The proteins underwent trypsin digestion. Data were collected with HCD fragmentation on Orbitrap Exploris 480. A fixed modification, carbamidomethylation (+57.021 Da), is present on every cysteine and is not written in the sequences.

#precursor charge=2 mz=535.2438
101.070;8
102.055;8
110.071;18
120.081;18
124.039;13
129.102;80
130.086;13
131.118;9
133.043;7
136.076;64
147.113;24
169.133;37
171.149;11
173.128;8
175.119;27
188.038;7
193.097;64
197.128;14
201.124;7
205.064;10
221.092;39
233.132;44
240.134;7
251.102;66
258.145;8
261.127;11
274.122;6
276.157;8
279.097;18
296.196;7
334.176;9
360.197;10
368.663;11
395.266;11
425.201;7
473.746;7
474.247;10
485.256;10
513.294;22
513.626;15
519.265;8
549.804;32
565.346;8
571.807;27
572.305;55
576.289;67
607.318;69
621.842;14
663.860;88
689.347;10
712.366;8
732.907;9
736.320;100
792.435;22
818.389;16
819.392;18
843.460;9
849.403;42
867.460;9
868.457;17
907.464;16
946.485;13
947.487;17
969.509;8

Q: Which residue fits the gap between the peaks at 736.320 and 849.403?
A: A difference of 113.083 is observed; it matches leucine or isoleucine (L/I), residue mass 113.084.

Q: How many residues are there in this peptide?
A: Peptide length = 9 residues.

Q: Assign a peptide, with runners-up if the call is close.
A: GYLCGSAWR (0.90)

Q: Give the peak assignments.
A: immonium C(cam) 133.04 | immonium Y 136.08 | y1 175.12 | a2 193.10 | b2 221.09 | b3 334.18 | y6++ 368.66 | y7++ 425.20 | y4 519.27 | y5 576.29 | y6 736.32 | y7 849.40
Probably co-isolated: M[Oxidation]IVVPVKEGENIEK/3 at m/z 534.29, with y1 147.11 | b2 261.13 | y2 276.16 | b3 360.20 | y6 689.35 | y7 818.39 | y8 946.49